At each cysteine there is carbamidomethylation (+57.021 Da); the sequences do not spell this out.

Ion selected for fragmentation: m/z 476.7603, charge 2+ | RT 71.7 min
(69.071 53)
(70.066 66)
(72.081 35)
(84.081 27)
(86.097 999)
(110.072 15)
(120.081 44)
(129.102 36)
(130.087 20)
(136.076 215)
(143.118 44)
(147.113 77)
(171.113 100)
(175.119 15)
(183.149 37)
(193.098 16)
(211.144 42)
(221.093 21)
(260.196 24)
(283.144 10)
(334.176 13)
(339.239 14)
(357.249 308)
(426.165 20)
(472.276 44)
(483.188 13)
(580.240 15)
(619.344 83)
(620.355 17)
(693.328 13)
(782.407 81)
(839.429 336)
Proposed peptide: IGYFDPLK
Probability: 0.99
Modifications: none; Formula: C47H69N9O12; Calculated mass: 951.5066 Da; Precursor error: -0.5 ppm; Share of listed intensity explained: 94%; Bond coverage: 7 of 7; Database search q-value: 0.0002; From protein: Small ribosomal subunit protein bS16 (rpsP, A0A3G8M7C3); Protein positions: 37-44; Observed mass: 951.506 Da
Peaks accounted for: 70.066: immonium P, 84.081: immonium K-NH3, 86.097: immonium L/I, 120.081: immonium F, 129.102: y1-H2O, 130.087: y1-NH3, 136.076: immonium Y, 143.118: a2, 147.113: y1, 171.113: b2, 183.149: internal PL-CO, 193.098: internal GY-CO, 211.144: internal PL, 221.093: internal GY, 260.196: y2, 334.176: b3, 339.239: y3-H2O, 357.249: y3, 426.165: internal YFD, 472.276: y4, 483.188: internal GYFD, 619.344: y5, 693.328: b6, 782.407: y6, 839.429: y7

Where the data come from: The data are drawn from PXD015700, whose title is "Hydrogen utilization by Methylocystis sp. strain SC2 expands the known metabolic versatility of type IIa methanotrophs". The specimen is from Methylocystis hydrogenophila. Sample conditions: strain: SC2; material: cells. The protease here was trypsin. MS instrument: Q Exactive.